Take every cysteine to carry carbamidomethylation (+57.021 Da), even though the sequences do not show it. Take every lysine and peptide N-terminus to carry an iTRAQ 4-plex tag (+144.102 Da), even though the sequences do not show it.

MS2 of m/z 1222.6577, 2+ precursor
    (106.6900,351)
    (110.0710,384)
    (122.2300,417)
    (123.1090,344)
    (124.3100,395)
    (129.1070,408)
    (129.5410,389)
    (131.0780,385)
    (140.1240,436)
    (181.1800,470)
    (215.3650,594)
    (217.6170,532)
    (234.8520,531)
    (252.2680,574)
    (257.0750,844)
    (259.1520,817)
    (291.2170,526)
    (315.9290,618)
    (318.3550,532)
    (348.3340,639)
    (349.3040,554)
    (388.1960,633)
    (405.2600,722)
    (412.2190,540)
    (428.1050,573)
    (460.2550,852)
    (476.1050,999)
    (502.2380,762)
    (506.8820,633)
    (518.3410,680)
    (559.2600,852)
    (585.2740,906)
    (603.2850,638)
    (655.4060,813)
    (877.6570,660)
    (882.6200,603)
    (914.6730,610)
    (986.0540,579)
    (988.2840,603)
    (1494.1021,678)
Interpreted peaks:
mz,ion
291.2170,y1
405.2600,y2
518.3410,y3
655.4060,y4
259.1520,b1
388.1960,b2
502.2380,b3
603.2850,b4
585.2740,b4-18
110.0710,Imm-H
Leading candidate: NENTFLDLTVQQIEHLNK, probability 90%
Modified residues: only the fixed ones
Elemental formula: C102[13C]6H174N28[15N]2O34
Theoretical neutral mass: 2443.2951 Da
Error: +2.4 ppm
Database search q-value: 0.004
Protein match: UTP--glucose-1-phosphate uridylyltransferase (Ugp2, Q91ZJ5)
Position in protein: 134-151
Order not fixed by the main ion series: F5-E14

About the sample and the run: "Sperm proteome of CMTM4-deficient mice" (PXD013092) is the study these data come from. Derived from Mus musculus. Digested with trypsin. Acquisition was done on Q Exactive.